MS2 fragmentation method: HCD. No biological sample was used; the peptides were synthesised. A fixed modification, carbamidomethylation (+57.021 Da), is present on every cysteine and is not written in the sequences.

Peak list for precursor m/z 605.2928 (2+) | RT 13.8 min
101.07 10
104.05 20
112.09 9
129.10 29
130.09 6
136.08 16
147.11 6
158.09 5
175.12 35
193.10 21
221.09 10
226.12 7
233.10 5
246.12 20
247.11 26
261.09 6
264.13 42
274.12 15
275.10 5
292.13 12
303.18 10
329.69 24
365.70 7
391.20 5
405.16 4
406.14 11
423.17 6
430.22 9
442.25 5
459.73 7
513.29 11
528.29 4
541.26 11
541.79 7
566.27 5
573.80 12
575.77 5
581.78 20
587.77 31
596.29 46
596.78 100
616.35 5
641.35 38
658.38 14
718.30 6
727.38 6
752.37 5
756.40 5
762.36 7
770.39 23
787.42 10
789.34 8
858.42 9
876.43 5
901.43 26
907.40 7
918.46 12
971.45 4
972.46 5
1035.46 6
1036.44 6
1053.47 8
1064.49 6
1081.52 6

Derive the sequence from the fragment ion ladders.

The 2+ precursor ion, m/z 605.2928, has neutral mass 1208.571 Da.

y ladder, read from the C-terminal end, beginning with water plus a proton (19.018):
y1 175.12: +156.10 = R
y2 303.18: +128.06 = Q
y? 658.38: +355.20 = a stretch that the mass alone does not identify
y? 787.42: +129.04 = E
y? 918.46: +131.04 = M
y? 1081.52: +163.06 = Y
Step from the final y ion to the whole peptide (MH+): 128.06 = Q

In the b series, reading runs from the N-terminus and begins at a proton (1.007):
b2 292.13: +291.12 = a gap that fits Q + Y (order open)
b3 423.17: +131.04 = M
b? 907.40: +484.23 = a stretch that the mass alone does not identify
b? 1035.46: +128.06 = Q
From the last b ion to the whole peptide (MH+ - H2O): 156.11 = R

So far the sequence reads QYME(355.20 Da)QR, with masses in place of the unread parts.

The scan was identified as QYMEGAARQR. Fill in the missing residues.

Gap 355.20 -> GAAR (355.197)
Calculated mass 1208.572 Da; observed 1208.571 Da.

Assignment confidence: 99%
Peak labels:
- 101.07: a1
- 104.05: immonium M
- 112.09: immonium R-17
- 136.08: immonium Y
- 158.09: y1-17
- 175.12: y1
- 233.10: int. ME-28
- 261.09: int. ME
- 264.13: a2
- 274.12: b2-18
- 275.10: b2-17
- 292.13: b2
- 303.18: y2
- 329.69: y6(2+)
- 405.16: b3-18
- 406.14: b3-17
- 423.17: b3
- 442.25: y3-17
- 459.73: y8(2+)
- 513.29: y4-17
- 541.26: y9(2+)
- 596.29: parent-18(2+)
- 596.78: parent-17(2+)
- 641.35: y6-17
- 658.38: y6
- 770.39: y7-17
- 787.42: y7
- 901.43: y8-17
- 907.40: b8
- 918.46: y8
- 1035.46: b9
- 1064.49: y9-17
- 1081.52: y9